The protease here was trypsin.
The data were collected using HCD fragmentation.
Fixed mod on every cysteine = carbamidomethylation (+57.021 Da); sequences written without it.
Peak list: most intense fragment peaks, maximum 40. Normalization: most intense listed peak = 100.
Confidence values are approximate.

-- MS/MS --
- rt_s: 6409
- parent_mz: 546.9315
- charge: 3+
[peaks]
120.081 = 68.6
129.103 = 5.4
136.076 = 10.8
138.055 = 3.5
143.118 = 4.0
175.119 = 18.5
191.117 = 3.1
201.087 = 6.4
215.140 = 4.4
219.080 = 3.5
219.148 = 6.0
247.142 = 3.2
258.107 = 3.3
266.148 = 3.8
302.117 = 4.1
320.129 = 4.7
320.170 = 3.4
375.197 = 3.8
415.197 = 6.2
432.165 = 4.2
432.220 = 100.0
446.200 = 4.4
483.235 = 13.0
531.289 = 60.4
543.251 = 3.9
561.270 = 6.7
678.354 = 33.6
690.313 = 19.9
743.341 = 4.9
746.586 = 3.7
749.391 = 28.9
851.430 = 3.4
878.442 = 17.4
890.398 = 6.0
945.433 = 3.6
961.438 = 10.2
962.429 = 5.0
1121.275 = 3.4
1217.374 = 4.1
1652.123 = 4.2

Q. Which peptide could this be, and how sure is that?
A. AM[Oxidation]TLQEAEAFVGAER
Match probability: 0.99

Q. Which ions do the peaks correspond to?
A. 120.081: imm. F | 175.119: y1 | 201.087: internal-EA | 215.140: internal-TL | 219.080: b2 | 219.148: internal-FV-CO | 247.142: internal-FV | 258.107: internal-QE | 266.148: y5^2 | 302.117: b3-H2O | 320.129: b3 | 375.197: y3 | 415.197: b4-H2O | 432.220: y4 | 531.289: y5 | 543.251: b5-H2O | 561.270: b5 | 678.354: y6 | 690.313: b6 | 743.341: b7-H2O | 749.391: y7 | 878.442: y8 | 890.398: b8 | 961.438: b9

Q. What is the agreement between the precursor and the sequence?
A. The calculated m/z comes out at 546.9313, for an error of +0.5 ppm.